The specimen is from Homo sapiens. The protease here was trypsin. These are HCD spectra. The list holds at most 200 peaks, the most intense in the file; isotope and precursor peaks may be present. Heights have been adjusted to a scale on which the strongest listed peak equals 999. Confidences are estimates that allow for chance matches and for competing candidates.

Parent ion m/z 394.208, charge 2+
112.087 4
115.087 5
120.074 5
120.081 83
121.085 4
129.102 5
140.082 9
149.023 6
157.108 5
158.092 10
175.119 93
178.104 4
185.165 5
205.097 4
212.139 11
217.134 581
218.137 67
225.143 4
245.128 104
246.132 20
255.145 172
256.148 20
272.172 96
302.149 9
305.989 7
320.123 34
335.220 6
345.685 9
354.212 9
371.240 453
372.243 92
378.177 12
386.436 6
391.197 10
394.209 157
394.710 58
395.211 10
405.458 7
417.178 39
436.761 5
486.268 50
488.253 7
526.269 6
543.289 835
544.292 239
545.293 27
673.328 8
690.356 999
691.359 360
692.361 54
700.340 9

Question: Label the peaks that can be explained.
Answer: imm. R-NH3 112.087, imm. F 120.081, imm. F iso1 121.085, y(1)-H2O 157.108, y(1)-NH3 158.092, y(1) 175.119, internal FG 205.097, a(2) 217.134, a(2) iso1 218.137, b(2) 245.128, b(2) iso1 246.132, y(2)-NH3 255.145, y(2)-NH3 iso1 256.148, y(2) 272.172, b(3) 302.149, internal FGD 320.123, y(6)++ 345.685, y(3)-NH3 354.212, y(3) 371.240, y(3) iso1 372.243, p++ 394.209, p++ iso1 394.710, p++ iso2 395.211, b(4) 417.178, y(4) 486.268, y(5) 543.289, y(5) iso1 544.292, y(5) iso2 545.293, y(6)-NH3 673.328, y(6) 690.356, y(6) iso1 691.359, y(6) iso2 692.361

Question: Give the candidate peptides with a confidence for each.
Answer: PFGDVPR [very high]

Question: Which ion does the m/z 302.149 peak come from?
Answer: The peak at m/z 302.149 is assigned to b(3), which represents the first 3 residues (PFG), charge 1+.

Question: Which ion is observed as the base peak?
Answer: The ion y(6) accounts for m/z 690.356: the last 6 residues (FGDVPR), charge 1+.

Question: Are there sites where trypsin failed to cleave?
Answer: None.